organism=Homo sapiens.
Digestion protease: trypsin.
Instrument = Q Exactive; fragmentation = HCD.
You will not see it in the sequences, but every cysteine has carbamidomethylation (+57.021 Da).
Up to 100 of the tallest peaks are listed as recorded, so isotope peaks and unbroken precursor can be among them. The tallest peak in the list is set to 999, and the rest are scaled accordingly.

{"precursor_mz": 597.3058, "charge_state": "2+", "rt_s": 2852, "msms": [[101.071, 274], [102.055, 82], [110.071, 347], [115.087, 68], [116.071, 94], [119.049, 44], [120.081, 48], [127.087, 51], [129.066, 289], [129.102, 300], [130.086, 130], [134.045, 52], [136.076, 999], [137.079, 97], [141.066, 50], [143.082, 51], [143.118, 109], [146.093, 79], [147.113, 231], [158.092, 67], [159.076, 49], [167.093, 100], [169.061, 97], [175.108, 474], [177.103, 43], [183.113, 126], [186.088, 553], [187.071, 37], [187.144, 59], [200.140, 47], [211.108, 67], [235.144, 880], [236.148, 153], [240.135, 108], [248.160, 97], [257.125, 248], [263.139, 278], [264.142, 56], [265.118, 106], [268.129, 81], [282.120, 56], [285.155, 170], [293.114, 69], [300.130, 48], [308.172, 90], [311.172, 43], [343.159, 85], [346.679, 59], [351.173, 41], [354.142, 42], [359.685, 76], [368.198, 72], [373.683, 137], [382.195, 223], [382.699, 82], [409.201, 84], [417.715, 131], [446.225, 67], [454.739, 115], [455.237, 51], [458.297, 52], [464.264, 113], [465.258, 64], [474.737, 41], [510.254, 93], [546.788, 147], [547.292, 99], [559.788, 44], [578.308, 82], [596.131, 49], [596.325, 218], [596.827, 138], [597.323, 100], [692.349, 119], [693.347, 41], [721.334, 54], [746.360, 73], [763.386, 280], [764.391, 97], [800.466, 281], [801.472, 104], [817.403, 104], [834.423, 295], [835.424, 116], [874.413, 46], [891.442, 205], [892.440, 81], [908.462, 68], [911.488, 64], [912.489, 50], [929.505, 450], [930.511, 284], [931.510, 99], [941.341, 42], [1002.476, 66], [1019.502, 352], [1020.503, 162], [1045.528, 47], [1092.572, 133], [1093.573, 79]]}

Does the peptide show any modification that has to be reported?
No, there is none to report.

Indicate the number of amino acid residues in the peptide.
13 residues in total.

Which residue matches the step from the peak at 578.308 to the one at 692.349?
The spacing comes out at 114.041. That corresponds to asparagine (N), residue mass 114.043.

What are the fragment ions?
  175.108 y2
  308.172 b3
  464.264 b5
  578.308 b6
  692.349 b7
  346.679 b7(2+)
  763.386 b8
  382.195 b8(2+)
  834.423 b9
  417.715 b9(2+)
  891.442 b10
  446.225 b10(2+)
  1019.502 b11
  510.254 b11(2+)
  559.788 b12(2+)
  285.155 y3-18
  343.159 y4-17
  746.360 b8-17
  373.683 b8-17(2+)
  817.403 b9-17
  409.201 b9-17(2+)
  874.413 b10-17
  1002.476 b11-17
  143.118 a2
  257.125 NAA internal
  300.130 NNA internal
  101.071 imm Q
  110.071 imm H
  382.699 b8(2+)+i
  693.347 b7+i
  764.391 b8+i
  835.424 b9+i
  892.440 b10+i
  1020.503 b11+i

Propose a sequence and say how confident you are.
LGHGVNNAAGQVG
Chance of being right: 99%

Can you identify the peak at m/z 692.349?
It is b7 at m/z 692.349: the first 7 residues (LGHGVNN), charge 1+.

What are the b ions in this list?
b3, b5, b6, b7, b8, b9, b10, b11 and b12.

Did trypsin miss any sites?
There are none.

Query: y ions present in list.
y2.